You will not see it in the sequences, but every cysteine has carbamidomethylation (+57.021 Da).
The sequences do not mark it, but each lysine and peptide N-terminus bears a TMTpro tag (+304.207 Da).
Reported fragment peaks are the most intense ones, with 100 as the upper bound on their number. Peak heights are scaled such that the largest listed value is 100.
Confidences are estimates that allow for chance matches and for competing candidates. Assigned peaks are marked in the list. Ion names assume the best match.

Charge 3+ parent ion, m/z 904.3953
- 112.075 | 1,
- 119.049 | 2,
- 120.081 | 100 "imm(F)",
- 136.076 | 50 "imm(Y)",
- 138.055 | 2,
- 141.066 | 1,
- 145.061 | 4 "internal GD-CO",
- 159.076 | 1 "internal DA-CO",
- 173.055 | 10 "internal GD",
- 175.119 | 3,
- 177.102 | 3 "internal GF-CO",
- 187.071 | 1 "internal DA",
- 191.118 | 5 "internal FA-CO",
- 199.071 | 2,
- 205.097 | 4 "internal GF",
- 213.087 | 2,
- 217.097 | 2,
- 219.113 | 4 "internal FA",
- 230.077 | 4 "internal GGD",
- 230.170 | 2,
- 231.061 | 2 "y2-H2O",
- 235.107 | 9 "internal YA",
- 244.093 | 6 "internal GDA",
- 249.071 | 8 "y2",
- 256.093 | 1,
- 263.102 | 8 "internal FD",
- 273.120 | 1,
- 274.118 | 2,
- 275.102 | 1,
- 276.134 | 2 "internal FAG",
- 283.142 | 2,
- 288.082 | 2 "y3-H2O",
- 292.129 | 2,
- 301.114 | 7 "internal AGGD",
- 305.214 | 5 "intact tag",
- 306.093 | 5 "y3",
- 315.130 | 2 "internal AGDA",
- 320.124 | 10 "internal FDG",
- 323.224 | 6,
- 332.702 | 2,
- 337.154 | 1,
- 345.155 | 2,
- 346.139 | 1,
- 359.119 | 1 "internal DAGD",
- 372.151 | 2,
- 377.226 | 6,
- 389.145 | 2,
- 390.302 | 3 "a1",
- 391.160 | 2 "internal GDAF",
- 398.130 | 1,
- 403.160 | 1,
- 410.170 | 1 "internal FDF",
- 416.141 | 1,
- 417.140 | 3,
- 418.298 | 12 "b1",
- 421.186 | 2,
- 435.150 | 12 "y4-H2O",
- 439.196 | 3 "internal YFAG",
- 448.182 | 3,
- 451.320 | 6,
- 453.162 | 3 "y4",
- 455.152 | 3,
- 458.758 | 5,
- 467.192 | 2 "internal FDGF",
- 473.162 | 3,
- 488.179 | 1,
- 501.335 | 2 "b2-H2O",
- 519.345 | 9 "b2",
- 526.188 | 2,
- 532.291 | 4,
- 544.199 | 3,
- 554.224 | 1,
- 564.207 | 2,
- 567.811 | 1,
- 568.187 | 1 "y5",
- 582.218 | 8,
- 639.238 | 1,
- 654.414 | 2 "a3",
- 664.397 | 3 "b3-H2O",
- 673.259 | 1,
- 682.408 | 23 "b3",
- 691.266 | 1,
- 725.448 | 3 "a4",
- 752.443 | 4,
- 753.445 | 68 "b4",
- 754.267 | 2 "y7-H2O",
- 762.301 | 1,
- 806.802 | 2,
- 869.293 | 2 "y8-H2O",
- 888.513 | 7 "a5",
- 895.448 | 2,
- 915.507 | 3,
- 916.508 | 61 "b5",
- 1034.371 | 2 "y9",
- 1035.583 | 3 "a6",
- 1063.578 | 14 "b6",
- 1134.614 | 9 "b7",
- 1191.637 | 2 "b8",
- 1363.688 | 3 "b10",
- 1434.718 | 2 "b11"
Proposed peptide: LTYAYFAGGDAGDAFDGFDFGDD (0.99)
Mods: only the fixed ones
Molecular formula: C118[13C]7H164N24[15N]2O42
Monoisotopic mass: 2710.1672 Da
Share of listed intensity explained: 81%
Bond coverage: 15 of 22
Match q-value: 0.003
From protein: Fibrinogen gamma chain (FGG, P02679)
Protein positions: 302-324
Specificity: one end was not made by the enzyme

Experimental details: The sample was prepared from Homo sapiens. Proteolytic enzyme: trypsin. The peptide ions were fragmented by HCD; the mass spectrometer was Orbitrap Exploris 480.